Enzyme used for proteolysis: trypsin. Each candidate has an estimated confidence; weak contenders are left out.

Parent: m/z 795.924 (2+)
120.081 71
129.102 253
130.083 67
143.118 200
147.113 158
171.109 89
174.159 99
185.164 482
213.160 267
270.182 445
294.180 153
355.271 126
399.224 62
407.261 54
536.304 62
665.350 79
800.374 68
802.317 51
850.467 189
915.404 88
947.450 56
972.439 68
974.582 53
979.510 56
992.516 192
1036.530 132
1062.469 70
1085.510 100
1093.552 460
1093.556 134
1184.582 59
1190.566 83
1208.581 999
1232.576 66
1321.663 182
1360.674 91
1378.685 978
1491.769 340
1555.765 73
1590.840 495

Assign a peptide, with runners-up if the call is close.
VLGIDGGEGKEELFK (prob. 99%)

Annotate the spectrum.
120.081 → immonium F
129.102 → y1-H2O+
147.113 → y1+
185.164 → a2+
213.160 → b2+
270.182 → b3+
294.180 → y2+
399.224 → internal-LGID
407.261 → y3+
536.304 → y4+
665.350 → y5+
850.467 → y7+
979.510 → y8+
1036.530 → y9+
1093.552 → y10+
1184.582 → b12+
1190.566 → y11-H2O+
1208.581 → y11+
1321.663 → y12+
1360.674 → y13-H2O+
1378.685 → y13+
1491.769 → y14+
1590.840 → precursor+

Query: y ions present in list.
y1, y2, y3, y4, y5, y7, y8, y9, y10, y11, y12, y13 and y14.

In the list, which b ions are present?
b2, b3 and b12.

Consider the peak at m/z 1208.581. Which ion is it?
What appears at m/z 1208.581 is y11+, namely the last 11 residues (DGGEGKEELFK), charge 1+.

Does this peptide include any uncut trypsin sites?
1 altogether: after K10.